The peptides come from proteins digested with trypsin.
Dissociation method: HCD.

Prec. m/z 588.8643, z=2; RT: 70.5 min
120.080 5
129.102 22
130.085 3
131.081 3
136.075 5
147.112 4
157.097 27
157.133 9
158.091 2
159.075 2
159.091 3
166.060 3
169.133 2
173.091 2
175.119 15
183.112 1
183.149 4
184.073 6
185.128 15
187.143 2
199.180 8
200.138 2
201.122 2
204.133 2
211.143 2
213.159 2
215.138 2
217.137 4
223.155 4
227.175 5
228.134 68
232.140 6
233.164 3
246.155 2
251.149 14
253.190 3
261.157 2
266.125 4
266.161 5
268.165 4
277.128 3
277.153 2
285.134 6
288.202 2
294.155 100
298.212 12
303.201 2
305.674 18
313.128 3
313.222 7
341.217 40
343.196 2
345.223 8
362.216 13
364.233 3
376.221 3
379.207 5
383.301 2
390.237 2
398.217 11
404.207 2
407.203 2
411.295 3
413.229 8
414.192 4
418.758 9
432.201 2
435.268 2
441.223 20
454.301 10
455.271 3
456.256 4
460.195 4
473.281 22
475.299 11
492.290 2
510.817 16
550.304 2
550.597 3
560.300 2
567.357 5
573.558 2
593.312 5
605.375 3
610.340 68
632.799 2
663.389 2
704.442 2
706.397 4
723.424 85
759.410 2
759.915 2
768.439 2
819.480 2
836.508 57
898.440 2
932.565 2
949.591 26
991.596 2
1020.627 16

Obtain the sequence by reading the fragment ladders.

Precursor at m/z 588.8643 and 2+, hence neutral mass 1175.714 Da.

y series, C-terminal end first, starting from the mass of water plus a proton (19.018):
y1 175.119: +156.101 = R
y2 232.140: +57.021 = G
y3 345.223: +113.083 = L/I
y4 473.281: +128.058 = Q
y5 610.340: +137.059 = H
y6 723.424: +113.084 = L/I
y7 836.508: +113.084 = L/I
y8 949.591: +113.083 = L/I
y9 1020.627: +71.036 = A
What remains between the final y ion and the whole peptide (MH+)? 156.09 = possibly R, or G + V

Series: b; read from: N-terminus; start: a proton (1.007):
b? 157.097: +156.090 = possibly R, or G + V
b? 228.134: +71.037 = A
b? 341.217: +113.083 = L/I
b? 454.301: +113.084 = L/I
b? 704.442: +250.141 = possibly H + L/I

Sequence with mass gaps: <156.090>ALLLHQLGR. Leu and Ile weigh the same, so both are written L.

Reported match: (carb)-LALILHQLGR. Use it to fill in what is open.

156.090: (carb)-L, 156.090 by calculation
Its calculated mass is 1175.714 Da, and the precursor gives 1175.714.

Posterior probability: 99%
Identified fragments: a(1) 129.10, b(1) 157.10, int AL-CO 157.13, y(1)-NH3 158.09, y(1) 175.12, int AL 185.13, int LI-CO 199.18, a(2) 200.14, int LH-CO 223.16, int LI 227.18, b(2) 228.13, y(2) 232.14, int LH 251.15, int HQ 266.13, int ALI 298.21, y(5)++ 305.67, a(3) 313.22, b(3) 341.22, y(3) 345.22, y(6)++ 362.22, int ILH 364.23, int LHQ 379.21, int ALIL 411.30, y(7)++ 418.76, b(4) 454.30, y(4)-H2O 455.27, y(4)-NH3 456.26, y(4) 473.28, y(8)++ 475.30, int ILHQ 492.29, y(9)++ 510.82, y(5)-NH3 593.31, y(5) 610.34, b(6) 704.44, y(6)-NH3 706.40, y(6) 723.42, y(7)-NH3 819.48, y(7) 836.51, y(8)-NH3 932.57, y(8) 949.59, y(9) 1020.63